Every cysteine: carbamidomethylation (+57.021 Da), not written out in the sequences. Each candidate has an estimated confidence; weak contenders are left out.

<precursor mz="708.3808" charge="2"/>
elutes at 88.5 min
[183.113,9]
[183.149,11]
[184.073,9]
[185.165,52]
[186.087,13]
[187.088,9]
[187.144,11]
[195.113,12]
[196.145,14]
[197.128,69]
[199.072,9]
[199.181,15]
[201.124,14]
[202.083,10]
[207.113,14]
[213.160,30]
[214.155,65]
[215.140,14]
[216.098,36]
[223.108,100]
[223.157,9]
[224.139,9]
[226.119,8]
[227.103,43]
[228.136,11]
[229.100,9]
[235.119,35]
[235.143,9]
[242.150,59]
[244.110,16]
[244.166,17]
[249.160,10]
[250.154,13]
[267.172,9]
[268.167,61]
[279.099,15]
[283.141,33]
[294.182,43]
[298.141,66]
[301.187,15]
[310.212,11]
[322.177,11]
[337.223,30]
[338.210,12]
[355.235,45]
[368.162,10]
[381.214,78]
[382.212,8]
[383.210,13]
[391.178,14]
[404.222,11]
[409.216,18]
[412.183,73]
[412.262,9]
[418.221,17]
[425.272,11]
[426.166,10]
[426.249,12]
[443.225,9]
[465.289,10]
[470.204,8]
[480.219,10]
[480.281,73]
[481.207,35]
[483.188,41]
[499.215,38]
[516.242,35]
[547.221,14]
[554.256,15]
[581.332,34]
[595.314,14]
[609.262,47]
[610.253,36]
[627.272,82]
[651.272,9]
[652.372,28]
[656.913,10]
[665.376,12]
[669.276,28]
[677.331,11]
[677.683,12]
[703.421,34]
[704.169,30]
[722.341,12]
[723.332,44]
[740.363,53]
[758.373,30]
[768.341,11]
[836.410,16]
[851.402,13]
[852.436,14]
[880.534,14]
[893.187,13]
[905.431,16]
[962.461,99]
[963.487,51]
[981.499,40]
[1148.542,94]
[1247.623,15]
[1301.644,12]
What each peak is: 223.108 (y2 +GF) | 322.177 (y3 +V) | 242.150 (b2 +QI) | 355.235 (b3 +L) | 581.332 (b5 +PE) | 652.372 (b6 +A) | 981.499 (b9 +NSQ) | 224.139 (b2-18) | 337.223 (b3-18) | 338.210 (b3-17) | 836.410 (b8-17) | 963.487 (b9-18) | 214.155 (a2)
What it could be:
1) QILPEANSQIVGF, probability 99%
Modified residues: none
Formula: C64H102N16O20
Theoretical neutral mass: 1414.7456 Da
Mass error: +1.0 ppm
Explained intensity: 19%
Bond coverage: 7 of 12
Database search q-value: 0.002
Measured neutral mass: 1414.747 Da
Peptide ends: one end was not made by the enzyme

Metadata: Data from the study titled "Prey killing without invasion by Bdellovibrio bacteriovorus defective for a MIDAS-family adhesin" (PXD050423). Recorded for this sample: organism: Escherichia coli prey with Bdellovibrio bacteriovorus predator; strain: B. bacteriovorus HD100 Δbd0875 on E. coli S17-1; material: empty bdelloplasts enriched by Percoll gradient; genotype: predator deletion of bd0875 (MIDAS adhesin). Digestion was done with trypsin. Instrument: Q Exactive; fragmentation: HCD.